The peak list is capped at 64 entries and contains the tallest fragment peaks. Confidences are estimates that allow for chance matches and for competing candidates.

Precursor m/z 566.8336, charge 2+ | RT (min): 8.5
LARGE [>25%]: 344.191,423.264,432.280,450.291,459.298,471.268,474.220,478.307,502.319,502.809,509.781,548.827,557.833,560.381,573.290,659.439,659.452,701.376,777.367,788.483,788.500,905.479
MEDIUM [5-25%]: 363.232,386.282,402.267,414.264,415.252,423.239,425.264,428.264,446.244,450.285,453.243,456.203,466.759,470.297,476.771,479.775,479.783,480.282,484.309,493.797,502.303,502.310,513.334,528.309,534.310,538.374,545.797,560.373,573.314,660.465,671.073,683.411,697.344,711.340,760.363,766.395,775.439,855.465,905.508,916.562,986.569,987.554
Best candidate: [+42.0106]-SSKEVKTALK
Confidence: confident
Also possible: none
Modifications: acetylation on the N-terminus; Elemental formula: C49H89N13O17; Share of listed intensity explained: 35%; Bond coverage: 6 of 9; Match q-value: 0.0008; Source protein: Superkiller complex protein 3 (Skic3, F8VPK0); Measured neutral mass: 1131.653 Da; Order not shown by the fragments: S2-K3, T7-L9
Assigned peaks: 432.280 is y4, 560.373 is y5, 659.439 is y6, 788.483 is y7, 502.310 is y9(2+), 474.220 is b4, 573.290 is b5, 701.376 is b6, 986.569 is b9, 414.264 is y4-H2O, 415.252 is y4-NH3, 450.285 is y8-NH3(2+), 493.797 is y9-NH3(2+), 456.203 is b4-H2O, 855.465 is b8-H2O, 557.833 is p-H2O(2+)

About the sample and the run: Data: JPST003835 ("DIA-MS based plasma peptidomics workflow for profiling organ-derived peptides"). Origin (species): Mus musculus. The sample: material: liver; extract: endogenous peptide extract. No digest: the peptides were measured without adding a protease. Spectra from timsTOF HT.